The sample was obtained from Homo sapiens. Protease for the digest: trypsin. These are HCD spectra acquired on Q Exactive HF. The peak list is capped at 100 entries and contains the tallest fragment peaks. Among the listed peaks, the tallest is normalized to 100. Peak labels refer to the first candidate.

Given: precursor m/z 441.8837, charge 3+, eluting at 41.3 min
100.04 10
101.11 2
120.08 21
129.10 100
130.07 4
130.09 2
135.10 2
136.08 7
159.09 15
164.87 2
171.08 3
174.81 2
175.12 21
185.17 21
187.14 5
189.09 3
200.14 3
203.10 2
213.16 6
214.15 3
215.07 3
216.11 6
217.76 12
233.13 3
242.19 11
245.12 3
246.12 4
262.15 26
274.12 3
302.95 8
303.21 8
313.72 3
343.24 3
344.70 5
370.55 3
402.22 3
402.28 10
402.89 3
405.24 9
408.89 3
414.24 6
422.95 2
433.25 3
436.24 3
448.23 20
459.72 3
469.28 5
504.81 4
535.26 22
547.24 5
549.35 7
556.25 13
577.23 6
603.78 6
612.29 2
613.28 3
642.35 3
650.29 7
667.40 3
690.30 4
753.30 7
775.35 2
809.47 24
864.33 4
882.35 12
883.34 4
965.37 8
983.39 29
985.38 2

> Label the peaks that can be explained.
175.12 (y1 +R), 262.15 (y2 +S), 448.23 (y3 +W), 535.26 (y4 +S), 650.29 (y5 +D), 753.30 (y6 +C), 882.35 (y7 +E), 983.39 (y8 +T), 556.25 (y9^2 +K), 213.16 (b2 +VL), 245.12 (y2-17), 216.11 (y3-17^2), 864.33 (y7-18), 965.37 (y8-18), 547.24 (y9-18^2), 603.78 (y10-18^2), 185.17 (a2), 343.24 (internal LKT), 101.11 (imm(K)), 159.09 (imm(W))

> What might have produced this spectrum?
VLKTECDSWSR
Est. probability: 0.99

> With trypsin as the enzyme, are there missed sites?
It contains 1, located after K3.

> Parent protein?
MAX gene-associated protein (MGA, Q8IWI9), residues 2236 to 2246.

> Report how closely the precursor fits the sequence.
Since the calculated m/z is 441.8836, the error works out to +0.3 ppm.

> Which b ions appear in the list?
b2.